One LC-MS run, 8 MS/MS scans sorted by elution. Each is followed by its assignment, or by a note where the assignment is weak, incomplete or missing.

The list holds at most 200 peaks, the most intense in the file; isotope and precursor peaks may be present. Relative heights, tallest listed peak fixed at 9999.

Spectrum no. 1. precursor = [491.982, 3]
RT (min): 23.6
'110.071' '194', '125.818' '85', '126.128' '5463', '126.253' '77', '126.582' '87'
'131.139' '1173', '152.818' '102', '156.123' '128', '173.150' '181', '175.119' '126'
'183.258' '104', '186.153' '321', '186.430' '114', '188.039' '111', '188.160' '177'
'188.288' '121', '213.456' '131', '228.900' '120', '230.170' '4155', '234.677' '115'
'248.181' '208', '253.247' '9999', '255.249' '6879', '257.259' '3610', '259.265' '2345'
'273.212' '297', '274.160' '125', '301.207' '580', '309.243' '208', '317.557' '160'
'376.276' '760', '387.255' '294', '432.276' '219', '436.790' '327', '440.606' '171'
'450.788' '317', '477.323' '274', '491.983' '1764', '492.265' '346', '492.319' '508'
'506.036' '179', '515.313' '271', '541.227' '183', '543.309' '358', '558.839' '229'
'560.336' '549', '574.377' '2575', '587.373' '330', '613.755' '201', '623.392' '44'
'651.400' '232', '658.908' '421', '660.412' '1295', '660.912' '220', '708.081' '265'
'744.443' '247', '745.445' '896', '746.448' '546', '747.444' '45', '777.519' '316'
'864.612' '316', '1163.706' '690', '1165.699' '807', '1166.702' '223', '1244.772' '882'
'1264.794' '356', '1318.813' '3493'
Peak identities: 126.128 = reporter ion, 230.170 = cleaved tag, 574.377 = y3, 491.983 = p 3+, 131.139 = reporter ion, 376.276 = y1, 301.207 = b1, 492.319 = p 3+ isotope, 543.309 = b3, 587.373 = y6 2+, 450.788 = b4 2+, 273.212 = a1, 387.255 = a2, 477.323 = y2, 515.313 = a3
Candidate peptides:
#1 (+229.16)-ANQK(+229.16)PTK(+229.16) 80%
Measured neutral mass: 1472.924 Da

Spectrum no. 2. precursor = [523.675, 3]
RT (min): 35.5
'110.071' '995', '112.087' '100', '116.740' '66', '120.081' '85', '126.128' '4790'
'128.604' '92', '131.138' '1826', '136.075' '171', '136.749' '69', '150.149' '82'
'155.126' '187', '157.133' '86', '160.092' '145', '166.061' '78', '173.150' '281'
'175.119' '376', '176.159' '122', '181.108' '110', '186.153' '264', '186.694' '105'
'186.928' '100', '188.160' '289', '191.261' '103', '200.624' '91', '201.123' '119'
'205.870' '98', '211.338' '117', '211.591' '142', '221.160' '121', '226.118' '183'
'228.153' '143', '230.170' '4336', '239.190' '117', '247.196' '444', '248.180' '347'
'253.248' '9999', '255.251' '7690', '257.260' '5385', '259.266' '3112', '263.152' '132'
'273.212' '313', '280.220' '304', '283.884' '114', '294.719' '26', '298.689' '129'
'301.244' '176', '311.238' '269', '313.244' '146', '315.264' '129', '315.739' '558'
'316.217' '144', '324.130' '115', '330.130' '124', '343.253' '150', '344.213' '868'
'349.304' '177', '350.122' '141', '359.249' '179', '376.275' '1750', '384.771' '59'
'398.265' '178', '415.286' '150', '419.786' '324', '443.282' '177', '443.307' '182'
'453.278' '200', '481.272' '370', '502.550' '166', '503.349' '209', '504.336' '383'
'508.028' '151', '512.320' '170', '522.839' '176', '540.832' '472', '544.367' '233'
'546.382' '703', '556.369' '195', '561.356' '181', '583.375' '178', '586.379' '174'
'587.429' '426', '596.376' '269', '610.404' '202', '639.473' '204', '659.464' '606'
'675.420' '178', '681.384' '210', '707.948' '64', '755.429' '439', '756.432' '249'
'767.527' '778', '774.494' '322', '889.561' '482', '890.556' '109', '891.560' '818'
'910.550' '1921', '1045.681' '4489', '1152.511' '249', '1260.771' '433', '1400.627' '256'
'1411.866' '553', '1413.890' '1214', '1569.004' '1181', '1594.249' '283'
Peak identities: 126.128 = reporter ion, 230.170 = cleaved tag, 910.550 = b4, 131.138 = reporter ion, 376.275 = y1, 1569.004 = p, 110.071 = imm. H, 767.527 = a3, 546.382 = y3, 659.464 = y4, 540.832 = b6 2+, 587.429 = b1, 774.494 = y5, 359.249 = y1-NH3, 398.265 = b3 2+, 512.320 = b5 2+
Candidate peptides:
#1 (+229.16)-K(+229.16)AHDLGLK(+229.16) 90%
Formula: C63[13C]12H128N15[15N]3O17
Measured neutral mass: 1568.003 Da

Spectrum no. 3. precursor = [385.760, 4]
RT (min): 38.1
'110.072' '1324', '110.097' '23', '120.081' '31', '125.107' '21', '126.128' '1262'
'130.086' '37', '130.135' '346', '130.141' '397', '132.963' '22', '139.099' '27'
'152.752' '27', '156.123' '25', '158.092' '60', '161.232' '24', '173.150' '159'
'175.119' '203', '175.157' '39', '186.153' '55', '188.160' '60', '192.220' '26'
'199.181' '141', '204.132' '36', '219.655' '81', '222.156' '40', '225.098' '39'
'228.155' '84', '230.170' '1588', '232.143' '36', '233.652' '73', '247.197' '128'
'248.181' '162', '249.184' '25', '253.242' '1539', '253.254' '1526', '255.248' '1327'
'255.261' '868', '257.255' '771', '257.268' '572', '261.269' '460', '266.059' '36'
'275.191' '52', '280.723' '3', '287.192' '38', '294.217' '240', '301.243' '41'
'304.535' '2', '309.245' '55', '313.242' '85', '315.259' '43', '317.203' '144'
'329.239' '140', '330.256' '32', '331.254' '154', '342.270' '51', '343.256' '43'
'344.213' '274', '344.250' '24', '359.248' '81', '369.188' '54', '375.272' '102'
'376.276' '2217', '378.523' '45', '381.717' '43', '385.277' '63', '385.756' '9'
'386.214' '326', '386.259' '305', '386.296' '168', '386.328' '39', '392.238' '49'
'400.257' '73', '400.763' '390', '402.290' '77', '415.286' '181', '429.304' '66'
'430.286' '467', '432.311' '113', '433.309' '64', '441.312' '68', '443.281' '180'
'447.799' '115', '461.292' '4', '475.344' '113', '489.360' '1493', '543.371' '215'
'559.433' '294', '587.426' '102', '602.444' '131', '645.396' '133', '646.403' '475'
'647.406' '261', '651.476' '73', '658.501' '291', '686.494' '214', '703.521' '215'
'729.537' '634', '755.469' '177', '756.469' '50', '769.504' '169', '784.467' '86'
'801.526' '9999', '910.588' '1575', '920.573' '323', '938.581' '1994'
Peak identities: 801.526 = b3, 376.276 = y1, 938.581 = b4, 230.170 = cleaved tag, 910.588 = a4, 489.360 = y2, 110.072 = imm. H, 126.128 = reporter ion, 130.141 = reporter ion, 130.135 = reporter ion, 920.573 = b4-H2O, 559.433 = a1, 658.501 = a2, 294.217 = b1 2+, 686.494 = b2, 602.444 = y3, 587.426 = b1, 359.248 = y1-NH3
Candidate peptides:
#1 (+229.16)-K(+229.16)VDHLIK(+229.16) 45%
#2 (+229.16)-K(+229.16)VDHLLK(+229.16) 45%
#3 (+229.16)-K(+229.16)VHDLLK(+229.16) 5%
Measured neutral mass: 1539.011 Da

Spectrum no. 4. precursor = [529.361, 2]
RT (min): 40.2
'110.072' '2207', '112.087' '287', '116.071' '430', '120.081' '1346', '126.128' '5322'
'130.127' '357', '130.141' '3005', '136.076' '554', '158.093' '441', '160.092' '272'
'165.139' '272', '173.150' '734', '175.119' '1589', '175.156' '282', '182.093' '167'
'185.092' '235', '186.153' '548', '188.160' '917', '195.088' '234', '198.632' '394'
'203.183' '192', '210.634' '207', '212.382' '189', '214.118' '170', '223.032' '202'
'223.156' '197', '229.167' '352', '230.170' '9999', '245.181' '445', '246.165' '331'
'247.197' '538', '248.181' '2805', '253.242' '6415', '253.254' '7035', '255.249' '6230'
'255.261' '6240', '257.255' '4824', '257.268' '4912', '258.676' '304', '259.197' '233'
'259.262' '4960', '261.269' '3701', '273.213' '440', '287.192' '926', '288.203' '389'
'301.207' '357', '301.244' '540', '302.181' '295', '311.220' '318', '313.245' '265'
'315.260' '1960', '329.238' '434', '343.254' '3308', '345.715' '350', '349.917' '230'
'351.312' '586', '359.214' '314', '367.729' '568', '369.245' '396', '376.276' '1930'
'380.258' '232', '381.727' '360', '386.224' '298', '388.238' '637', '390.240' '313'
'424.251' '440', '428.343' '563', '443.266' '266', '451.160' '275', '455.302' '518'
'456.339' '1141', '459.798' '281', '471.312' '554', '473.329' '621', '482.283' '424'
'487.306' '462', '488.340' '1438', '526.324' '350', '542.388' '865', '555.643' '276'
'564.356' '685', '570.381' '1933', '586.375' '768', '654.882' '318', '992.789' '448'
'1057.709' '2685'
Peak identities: no assignments
Candidate peptides: no reliable match
Measured neutral mass: 1056.707 Da

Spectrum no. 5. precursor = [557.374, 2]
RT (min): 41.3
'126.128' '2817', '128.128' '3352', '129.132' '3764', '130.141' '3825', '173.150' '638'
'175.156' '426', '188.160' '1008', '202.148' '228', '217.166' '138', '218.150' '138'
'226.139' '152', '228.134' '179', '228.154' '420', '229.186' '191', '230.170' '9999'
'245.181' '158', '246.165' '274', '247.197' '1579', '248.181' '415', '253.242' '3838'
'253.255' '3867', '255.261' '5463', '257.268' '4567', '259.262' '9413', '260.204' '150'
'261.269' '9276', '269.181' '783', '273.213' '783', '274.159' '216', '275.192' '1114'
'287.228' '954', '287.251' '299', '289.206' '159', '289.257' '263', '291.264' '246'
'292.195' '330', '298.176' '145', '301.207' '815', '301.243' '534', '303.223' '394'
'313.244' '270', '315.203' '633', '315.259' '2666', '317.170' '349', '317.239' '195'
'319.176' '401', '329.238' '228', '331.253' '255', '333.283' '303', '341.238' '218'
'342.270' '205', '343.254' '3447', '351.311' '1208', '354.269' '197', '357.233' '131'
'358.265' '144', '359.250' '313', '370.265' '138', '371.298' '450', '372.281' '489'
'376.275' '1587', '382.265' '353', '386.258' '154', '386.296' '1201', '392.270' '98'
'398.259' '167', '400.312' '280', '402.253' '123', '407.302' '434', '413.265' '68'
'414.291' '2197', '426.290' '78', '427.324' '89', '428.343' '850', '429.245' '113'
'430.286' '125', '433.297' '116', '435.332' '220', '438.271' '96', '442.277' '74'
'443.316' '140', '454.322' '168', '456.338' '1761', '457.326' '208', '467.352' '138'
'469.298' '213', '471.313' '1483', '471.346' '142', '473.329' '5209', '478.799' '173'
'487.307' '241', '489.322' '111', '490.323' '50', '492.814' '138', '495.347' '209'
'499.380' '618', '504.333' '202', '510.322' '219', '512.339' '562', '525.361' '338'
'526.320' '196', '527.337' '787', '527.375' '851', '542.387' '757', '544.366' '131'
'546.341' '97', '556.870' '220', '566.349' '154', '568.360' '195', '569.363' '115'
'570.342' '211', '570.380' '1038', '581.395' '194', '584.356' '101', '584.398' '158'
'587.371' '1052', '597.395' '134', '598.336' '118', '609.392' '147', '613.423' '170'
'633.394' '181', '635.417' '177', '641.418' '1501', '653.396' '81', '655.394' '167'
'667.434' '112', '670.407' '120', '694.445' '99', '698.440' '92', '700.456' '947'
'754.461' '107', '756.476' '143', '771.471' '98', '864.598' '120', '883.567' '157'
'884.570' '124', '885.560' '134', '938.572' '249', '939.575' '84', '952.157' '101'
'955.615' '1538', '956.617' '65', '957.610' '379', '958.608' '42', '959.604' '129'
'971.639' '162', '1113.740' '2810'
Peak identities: 230.170 = cleaved tag, 473.329 = y2, 130.141 = reporter ion, 129.132 = reporter ion, 128.128 = reporter ion, 126.128 = reporter ion, 1113.740 = p, 414.291 = b2, 376.275 = y1, 641.418 = b5, 386.296 = a2, 587.371 = y4, 700.456 = y5, 527.375 = b3, 301.207 = b1, 273.213 = a1, 499.380 = a3, 512.339 = y3-H2O, 359.250 = y1-NH3, 570.342 = y4-NH3, 613.423 = a5, 584.398 = b4, 358.265 = y1-H2O, 569.363 = y4-H2O
Candidate peptides:
#1 (+229.16)-AILGGPK(+229.16) 75%
Measured neutral mass: 1112.733 Da

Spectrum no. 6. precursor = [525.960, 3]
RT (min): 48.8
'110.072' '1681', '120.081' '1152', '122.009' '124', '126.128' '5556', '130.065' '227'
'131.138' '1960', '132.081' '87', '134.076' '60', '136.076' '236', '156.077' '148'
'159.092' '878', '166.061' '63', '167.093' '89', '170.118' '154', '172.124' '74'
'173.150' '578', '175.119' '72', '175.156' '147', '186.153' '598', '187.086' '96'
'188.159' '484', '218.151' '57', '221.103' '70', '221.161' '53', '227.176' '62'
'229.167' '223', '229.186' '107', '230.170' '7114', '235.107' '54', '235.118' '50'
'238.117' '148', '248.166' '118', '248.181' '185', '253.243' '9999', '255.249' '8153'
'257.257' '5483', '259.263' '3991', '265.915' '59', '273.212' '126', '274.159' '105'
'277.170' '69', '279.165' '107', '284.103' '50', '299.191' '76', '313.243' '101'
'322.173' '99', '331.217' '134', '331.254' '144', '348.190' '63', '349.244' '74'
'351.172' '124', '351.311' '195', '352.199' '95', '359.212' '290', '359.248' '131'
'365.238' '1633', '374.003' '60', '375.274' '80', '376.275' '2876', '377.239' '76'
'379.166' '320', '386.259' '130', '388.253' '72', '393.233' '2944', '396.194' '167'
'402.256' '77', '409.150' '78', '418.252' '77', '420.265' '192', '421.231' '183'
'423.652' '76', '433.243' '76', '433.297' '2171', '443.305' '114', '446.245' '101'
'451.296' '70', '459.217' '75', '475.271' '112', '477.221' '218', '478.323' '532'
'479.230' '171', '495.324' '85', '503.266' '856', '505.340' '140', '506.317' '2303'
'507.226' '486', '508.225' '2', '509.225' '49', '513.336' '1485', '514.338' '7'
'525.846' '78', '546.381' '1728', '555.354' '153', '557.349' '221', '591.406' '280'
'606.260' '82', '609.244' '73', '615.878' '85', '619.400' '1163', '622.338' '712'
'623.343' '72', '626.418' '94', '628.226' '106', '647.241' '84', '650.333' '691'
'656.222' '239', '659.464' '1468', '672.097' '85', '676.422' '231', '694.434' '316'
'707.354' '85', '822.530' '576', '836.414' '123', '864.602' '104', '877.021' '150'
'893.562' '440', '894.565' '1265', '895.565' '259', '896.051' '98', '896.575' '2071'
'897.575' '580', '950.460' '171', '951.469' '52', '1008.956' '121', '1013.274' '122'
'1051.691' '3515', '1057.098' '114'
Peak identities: 230.170 = cleaved tag, 126.128 = reporter ion, 376.275 = y1, 131.138 = reporter ion, 110.072 = imm. H, 513.336 = y2, 120.081 = imm. F, 159.092 = imm. W, 503.266 = b3, 622.338 = a4, 650.333 = b4, 359.212 = b1, 950.460 = b6, 331.217 = a1, 359.248 = y1-NH3, 836.414 = b5, 475.271 = a3, 446.245 = b2, 626.418 = y3, 495.324 = y2-H2O, 418.252 = a2, 623.343 = a4 isotope, 951.469 = b6 isotope, 514.338 = y2 isotope
Candidate peptides:
#1 (+229.16)-ESGFWNLHK(+229.16) 90%
Formula: C68[13C]8H112N16[15N]2O18
Measured neutral mass: 1574.858 Da

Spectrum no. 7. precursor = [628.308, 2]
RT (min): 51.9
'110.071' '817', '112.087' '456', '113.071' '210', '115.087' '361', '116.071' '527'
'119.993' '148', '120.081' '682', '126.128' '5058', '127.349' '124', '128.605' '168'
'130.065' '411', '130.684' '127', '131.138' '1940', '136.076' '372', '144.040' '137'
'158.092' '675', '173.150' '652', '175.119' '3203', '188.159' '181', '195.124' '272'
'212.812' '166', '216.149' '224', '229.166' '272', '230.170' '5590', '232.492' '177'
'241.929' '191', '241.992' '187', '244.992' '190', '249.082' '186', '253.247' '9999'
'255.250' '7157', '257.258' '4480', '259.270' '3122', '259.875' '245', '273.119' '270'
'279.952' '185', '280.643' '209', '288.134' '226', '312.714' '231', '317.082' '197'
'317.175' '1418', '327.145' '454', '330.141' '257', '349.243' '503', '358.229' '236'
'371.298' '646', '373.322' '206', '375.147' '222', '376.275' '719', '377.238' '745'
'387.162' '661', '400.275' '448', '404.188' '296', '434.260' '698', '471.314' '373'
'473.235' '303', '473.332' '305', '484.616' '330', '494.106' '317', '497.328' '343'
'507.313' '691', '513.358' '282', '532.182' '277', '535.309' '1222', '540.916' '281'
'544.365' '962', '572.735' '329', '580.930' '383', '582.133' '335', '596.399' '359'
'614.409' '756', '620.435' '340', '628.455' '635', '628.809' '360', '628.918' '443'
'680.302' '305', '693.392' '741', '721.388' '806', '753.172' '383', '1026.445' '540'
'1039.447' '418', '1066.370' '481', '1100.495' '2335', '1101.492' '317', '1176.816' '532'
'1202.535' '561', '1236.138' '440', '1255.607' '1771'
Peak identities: 230.170 = cleaved tag, 126.128 = reporter ion, 175.119 = y1, 131.138 = reporter ion, 1255.607 = p, 535.309 = b3, 721.388 = b4, 377.238 = b1, 693.392 = a4, 434.260 = b2, 507.313 = a3, 120.081 = imm. F, 158.092 = y1-NH3, 387.162 = y4-NH3, 349.243 = a1, 112.087 = imm. R-NH3, 404.188 = y4, 273.119 = y2-NH3, 330.141 = y3-NH3
Candidate peptides:
#1 (+229.16)-FGTWMGGDR 85%
Formula: C53[13C]4H83N14[15N]O15S
Measured neutral mass: 1254.601 Da

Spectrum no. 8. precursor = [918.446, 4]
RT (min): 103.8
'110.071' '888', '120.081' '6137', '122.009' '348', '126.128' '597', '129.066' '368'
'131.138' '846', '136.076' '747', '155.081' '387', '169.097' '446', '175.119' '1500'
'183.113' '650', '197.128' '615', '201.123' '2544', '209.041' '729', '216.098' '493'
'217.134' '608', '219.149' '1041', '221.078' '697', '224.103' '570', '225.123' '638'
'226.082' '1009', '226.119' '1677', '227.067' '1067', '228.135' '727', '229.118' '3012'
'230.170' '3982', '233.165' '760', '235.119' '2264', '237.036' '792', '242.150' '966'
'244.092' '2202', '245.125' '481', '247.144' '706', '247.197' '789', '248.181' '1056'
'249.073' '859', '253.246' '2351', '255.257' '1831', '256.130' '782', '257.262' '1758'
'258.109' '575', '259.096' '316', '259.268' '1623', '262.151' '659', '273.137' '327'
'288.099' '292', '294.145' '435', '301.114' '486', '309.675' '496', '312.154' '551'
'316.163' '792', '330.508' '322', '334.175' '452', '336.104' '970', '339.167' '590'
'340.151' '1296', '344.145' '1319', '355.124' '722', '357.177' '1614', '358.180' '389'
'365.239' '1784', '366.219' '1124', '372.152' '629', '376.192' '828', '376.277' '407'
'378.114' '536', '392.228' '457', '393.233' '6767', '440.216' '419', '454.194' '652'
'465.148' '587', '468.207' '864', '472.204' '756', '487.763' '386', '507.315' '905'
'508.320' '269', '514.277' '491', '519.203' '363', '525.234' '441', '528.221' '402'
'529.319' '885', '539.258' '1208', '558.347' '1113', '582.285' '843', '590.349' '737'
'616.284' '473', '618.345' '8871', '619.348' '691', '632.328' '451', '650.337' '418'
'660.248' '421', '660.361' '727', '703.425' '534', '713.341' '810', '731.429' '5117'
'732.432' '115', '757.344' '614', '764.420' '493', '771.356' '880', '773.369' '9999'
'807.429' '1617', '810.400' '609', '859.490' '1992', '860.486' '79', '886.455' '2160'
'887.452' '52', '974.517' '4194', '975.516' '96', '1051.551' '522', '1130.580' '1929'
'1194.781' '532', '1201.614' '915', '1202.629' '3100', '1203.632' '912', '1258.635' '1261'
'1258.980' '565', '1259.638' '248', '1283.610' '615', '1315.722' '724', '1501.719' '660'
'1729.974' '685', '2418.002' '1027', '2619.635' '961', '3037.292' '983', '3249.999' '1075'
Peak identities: no assignments
Candidate peptides: unassigned
Measured neutral mass: 3669.755 Da

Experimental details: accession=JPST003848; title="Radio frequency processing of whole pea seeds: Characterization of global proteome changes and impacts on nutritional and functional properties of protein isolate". Source species: Lathyrus oleraceus subsp. oleraceus. Sample conditions: material: seed protein isolate. Proteins were cut into peptides with trypsin. Measurements were performed with Q Exactive as the instrument.